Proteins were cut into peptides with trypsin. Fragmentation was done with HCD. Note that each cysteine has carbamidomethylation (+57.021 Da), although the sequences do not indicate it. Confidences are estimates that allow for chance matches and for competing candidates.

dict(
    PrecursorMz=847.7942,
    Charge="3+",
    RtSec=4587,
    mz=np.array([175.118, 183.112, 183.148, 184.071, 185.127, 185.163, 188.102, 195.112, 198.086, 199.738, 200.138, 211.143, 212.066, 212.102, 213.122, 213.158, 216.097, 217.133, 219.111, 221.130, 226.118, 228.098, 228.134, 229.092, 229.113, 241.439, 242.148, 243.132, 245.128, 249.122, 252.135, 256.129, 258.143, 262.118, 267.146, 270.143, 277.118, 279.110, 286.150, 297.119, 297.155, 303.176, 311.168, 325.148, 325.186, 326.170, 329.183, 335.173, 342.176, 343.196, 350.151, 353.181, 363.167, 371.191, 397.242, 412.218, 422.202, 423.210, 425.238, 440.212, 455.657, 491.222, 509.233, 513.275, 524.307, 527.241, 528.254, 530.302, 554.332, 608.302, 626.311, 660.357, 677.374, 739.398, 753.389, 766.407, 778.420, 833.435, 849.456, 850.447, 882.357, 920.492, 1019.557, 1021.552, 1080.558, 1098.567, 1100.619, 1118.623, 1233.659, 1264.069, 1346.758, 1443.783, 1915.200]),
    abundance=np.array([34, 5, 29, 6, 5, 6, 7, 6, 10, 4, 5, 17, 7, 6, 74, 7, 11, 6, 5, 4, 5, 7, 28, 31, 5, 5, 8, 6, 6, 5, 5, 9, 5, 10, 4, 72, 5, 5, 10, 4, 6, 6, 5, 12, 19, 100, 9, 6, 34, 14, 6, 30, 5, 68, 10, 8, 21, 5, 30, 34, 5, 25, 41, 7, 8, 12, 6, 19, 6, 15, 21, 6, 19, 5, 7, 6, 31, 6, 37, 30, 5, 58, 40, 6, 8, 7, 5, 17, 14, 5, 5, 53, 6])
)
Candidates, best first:
- (+27.99)-LAGTSSVINNLPLDVVAATFNLQR | 0.90
Molecular formula: C112H185N31O36 | Calculated mass: 2540.3599 Da | Mass error: +0.4 ppm | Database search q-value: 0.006
Peak labels: {"y1": 175.118, "LP-28 internal": 183.148, "a2": 185.127, "VI-28 internal": 185.163, "b2-18": 195.112, "IN-28 internal": 200.138, "LP internal": 211.143, "b2": 213.122, "VI internal": 213.158, "IN internal": 228.134, "NN internal": 229.092, "a3": 242.148, "TF internal": 249.122, "b3-18": 252.135, "FN internal": 262.118, "b3": 270.143, "y2-17": 286.150, "y2": 303.176, "NLP internal": 325.186, "PLD internal": 326.170, "INN internal": 342.176, "a4": 343.196, "b4-18": 353.181, "TFN internal": 363.167, "b4": 371.191, "y7^2+": 425.238, "b5-18": 440.212, "y4-17": 513.275, "PLDVV internal": 524.307, "b6-18": 527.241, "y4": 530.302, "b7-18": 626.311, "y5": 677.374, "b8-18": 739.398, "y6": 778.420, "y7": 849.456, "y8": 920.492, "y9": 1019.557, "b11-18": 1080.558, "b11": 1098.567, "y10-18": 1100.619, "y10": 1118.623, "y11": 1233.659, "y12": 1346.758, "y13": 1443.783}